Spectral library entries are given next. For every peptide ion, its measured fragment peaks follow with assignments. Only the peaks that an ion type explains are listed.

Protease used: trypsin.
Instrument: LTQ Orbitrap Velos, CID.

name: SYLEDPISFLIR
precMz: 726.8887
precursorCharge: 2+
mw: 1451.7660
peaks:
  - mz: 223.107
    ab: 18.7
    annotation: "a2"
  - mz: 243.133
    ab: 4.6
    annotation: "internal-LE"
  - mz: 251.102
    ab: 10.0
    annotation: "b2"
  - mz: 288.202
    ab: 8.9
    annotation: "y2"
  - mz: 346.173
    ab: 1.9
    annotation: "b3-H2O"
  - mz: 358.159
    ab: 12.7
    annotation: "internal-LED"
  - mz: 364.185
    ab: 23.9
    annotation: "b3"
  - mz: 401.285
    ab: 21.0
    annotation: "y3"
  - mz: 465.233
    ab: 4.9
    annotation: "a4"
  - mz: 475.217
    ab: 4.2
    annotation: "b4-H2O"
  - mz: 480.780
    ab: 2.0
    annotation: "y8 2+"
  - mz: 493.228
    ab: 27.1
    annotation: "b4"
  - mz: 548.355
    ab: 16.5
    annotation: "y4"
  - mz: 580.263
    ab: 1.6
    annotation: "a5"
  - mz: 590.245
    ab: 6.5
    annotation: "b5-H2O"
  - mz: 592.837
    ab: 1.7
    annotation: "y10-H2O 2+"
  - mz: 601.841
    ab: 77.7
    annotation: "y10 2+"
  - mz: 608.254
    ab: 61.5
    annotation: "b5"
  - mz: 635.385
    ab: 24.8
    annotation: "y5"
  - mz: 683.375
    ab: 1.7
    annotation: "y11 2+"
  - mz: 683.875
    ab: 2.2
    annotation: "y11 2+ isotope"
  - mz: 705.301
    ab: 1.8
    annotation: "b6"
  - mz: 748.469
    ab: 3.8
    annotation: "y6"
  - mz: 800.379
    ab: 2.0
    annotation: "b7-H2O"
  - mz: 818.391
    ab: 15.5
    annotation: "b7"
  - mz: 845.522
    ab: 100.0
    annotation: "y7"
  - mz: 887.408
    ab: 1.3
    annotation: "b8-H2O"
  - mz: 905.421
    ab: 10.2
    annotation: "b8"
  - mz: 960.549
    ab: 69.2
    annotation: "y8"
  - mz: 1034.479
    ab: 3.4
    annotation: "b9-H2O"
  - mz: 1052.492
    ab: 9.9
    annotation: "b9"
  - mz: 1071.590
    ab: 1.2
    annotation: "y9-H2O"
  - mz: 1089.593
    ab: 52.9
    annotation: "y9"
  - mz: 1147.563
    ab: 2.3
    annotation: "b10-H2O"
  - mz: 1165.571
    ab: 8.8
    annotation: "b10"
  - mz: 1202.676
    ab: 22.0
    annotation: "y10"
  - mz: 1260.640
    ab: 2.1
    annotation: "b11-H2O"
  - mz: 1278.657
    ab: 12.2
    annotation: "b11"
Reliability: high